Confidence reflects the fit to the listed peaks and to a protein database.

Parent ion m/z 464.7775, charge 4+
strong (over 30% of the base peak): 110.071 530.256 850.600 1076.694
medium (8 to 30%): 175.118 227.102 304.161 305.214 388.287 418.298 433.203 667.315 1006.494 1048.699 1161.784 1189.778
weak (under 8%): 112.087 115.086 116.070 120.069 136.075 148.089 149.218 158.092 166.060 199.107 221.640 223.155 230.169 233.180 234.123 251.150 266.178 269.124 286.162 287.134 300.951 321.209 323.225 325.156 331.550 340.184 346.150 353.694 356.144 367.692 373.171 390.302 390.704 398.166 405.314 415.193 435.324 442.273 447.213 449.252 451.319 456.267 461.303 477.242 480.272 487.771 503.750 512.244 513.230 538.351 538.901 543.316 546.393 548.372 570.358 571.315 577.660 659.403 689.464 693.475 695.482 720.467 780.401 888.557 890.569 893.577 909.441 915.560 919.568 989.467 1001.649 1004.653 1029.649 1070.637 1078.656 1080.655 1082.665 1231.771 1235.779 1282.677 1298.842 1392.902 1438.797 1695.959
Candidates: {"[TMTpro]-IK[TMTpro]PEIHPEER": "almost certain"}
Explained intensity: 77%
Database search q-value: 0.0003
From protein: Cold shock domain-containing protein E1 (Csde1, Q91W50)
Protein positions: 90-99
Protein's organism: Mus musculus
Observed mass: 1855.081 Da
Ion assignments: 110.071 [H immonium] | 112.087 [R-NH3 immonium] | 158.092 [y_1-NH3] | 175.118 [y_1] | 199.107 [internal PE-CO] | 223.155 [internal IH-CO] | 227.102 [internal PE] | 251.150 [internal IH] | 287.134 [y_2-NH3] | 304.161 [y_2] | 305.214 [cleaved tag] | 325.156 [y_5-H2O++] | 340.184 [internal PEI] | 356.144 [internal PEE] | 390.302 [a_1] | 390.704 [y_6++] | 415.193 [y_3-H2O] | 418.298 [b_1] | 433.203 [y_3] | 477.242 [internal PEIH] | 480.272 [y_9+++] | 503.750 [y_8++] | 512.244 [y_4-H2O] | 513.230 [y_4-NH3] | 530.256 [y_4] | 659.403 [internal K[TMTpro]PE] | 667.315 [y_5] | 780.401 [y_6] | 850.600 [b_2] | 909.441 [y_7] | 989.467 [y_8-NH3] | 1006.494 [y_8] | 1048.699 [a_4] | 1076.694 [b_4] | 1161.784 [a_5] | 1189.778 [b_5] | 1438.797 [y_9]

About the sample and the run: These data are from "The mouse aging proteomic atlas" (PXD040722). The analysed material came from Mus musculus. Experimental condition: strain: C57BL/6J; genotype: wild type; mixed in run: ages 6, 15, 24 and 30 months. Proteins were digested with trypsin. Instrument of acquisition: Orbitrap Fusion Lumos.